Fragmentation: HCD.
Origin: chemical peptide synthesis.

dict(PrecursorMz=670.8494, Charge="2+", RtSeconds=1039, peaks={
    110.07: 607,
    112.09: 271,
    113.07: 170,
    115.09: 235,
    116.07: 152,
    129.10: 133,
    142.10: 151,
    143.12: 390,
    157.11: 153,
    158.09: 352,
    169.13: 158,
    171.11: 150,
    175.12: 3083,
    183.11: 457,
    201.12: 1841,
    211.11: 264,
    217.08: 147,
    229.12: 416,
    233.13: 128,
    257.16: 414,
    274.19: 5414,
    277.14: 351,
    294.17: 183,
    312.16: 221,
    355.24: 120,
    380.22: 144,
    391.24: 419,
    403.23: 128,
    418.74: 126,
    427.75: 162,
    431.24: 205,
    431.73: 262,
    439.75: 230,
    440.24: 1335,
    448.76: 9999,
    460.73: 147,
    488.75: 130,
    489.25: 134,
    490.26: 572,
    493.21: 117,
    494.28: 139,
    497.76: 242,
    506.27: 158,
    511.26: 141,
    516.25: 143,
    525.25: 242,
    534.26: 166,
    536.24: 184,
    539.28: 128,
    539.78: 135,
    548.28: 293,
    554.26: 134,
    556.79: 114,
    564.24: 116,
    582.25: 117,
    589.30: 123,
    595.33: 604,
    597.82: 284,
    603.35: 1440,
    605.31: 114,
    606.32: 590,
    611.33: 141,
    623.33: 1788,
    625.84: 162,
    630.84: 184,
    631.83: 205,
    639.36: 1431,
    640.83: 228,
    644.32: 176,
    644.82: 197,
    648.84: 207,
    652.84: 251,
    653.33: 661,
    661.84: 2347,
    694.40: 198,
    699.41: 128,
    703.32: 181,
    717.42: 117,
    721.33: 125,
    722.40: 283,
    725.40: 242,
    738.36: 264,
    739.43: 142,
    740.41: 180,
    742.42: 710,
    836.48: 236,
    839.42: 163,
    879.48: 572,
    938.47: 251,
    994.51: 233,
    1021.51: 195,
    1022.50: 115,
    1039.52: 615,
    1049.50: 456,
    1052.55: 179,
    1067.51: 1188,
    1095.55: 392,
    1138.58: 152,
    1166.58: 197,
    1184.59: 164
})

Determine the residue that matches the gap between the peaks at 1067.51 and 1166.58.
The observed gap, 99.07, agrees with the residue mass of valine (V), 99.07.

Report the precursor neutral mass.
1339.684 Da, which is the difference m/z − 1.00728 multiplied by 2.

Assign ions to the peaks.
448.76,y7(2+)
274.19,y2
175.12,y1
661.84,p-H2O(2+)
201.12,a2
603.35,y5
440.24,y7-NH3(2+)
1067.51,b9
742.42,y6-NH3
1039.52,a9
110.07,H immonium
606.32,y10(2+)
490.26,y4
879.48,y7-NH3
1049.50,b9-H2O
229.12,b2
257.16,y2-NH3
1095.55,y9-NH3
158.09,y1-NH3
548.28,y9-NH3(2+)
112.09,R-NH3 immonium
738.36,b6
211.11,b2-H2O
938.47,b8
525.25,b9-H2O(2+)
497.76,y8-NH3(2+)
994.51,y8-NH3
439.75,y7-H2O(2+)
312.16,b3-H2O
1166.58,b10
534.26,b9(2+)
506.27,y8(2+)
157.11,y1-H2O
1138.58,a10
217.08,TD internal
460.73,b8-H2O(2+)
380.22,y6(2+)
494.28,HRLS internal
554.26,a5
403.23,y3
721.33,b6-NH3
582.25,b5
564.24,b5-H2O
556.79,y9(2+)

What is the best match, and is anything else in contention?
EVTDHRLSEVR
Assignment confidence: very high